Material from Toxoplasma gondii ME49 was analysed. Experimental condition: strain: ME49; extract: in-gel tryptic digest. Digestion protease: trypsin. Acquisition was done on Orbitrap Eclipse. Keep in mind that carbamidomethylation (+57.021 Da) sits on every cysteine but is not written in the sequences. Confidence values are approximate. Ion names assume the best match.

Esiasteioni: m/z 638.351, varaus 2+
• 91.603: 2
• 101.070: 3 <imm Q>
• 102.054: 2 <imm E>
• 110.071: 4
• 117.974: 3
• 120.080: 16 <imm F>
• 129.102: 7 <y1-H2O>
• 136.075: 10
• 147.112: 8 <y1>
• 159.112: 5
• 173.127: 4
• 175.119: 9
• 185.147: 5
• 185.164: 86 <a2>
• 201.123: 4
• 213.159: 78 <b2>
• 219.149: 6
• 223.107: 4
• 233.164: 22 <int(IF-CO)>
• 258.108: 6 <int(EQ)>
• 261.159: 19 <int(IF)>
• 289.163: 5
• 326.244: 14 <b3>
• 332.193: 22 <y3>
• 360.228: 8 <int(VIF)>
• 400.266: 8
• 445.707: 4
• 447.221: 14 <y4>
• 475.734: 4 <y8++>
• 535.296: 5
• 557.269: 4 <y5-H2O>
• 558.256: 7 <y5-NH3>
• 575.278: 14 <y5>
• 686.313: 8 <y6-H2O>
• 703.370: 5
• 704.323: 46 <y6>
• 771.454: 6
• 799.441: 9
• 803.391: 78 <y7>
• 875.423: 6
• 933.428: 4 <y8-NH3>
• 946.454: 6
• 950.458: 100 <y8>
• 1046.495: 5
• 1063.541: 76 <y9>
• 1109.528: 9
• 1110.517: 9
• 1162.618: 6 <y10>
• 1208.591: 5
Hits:
  LVIFVEQDGQK | near certain, 99%
Modified residues: none
Intensity explained: 83%
From protein: Rhoptry neck protein RON8 (RON8, S8F1T4)
Residues: 2750-2760
Order taken from the database: G9-Q10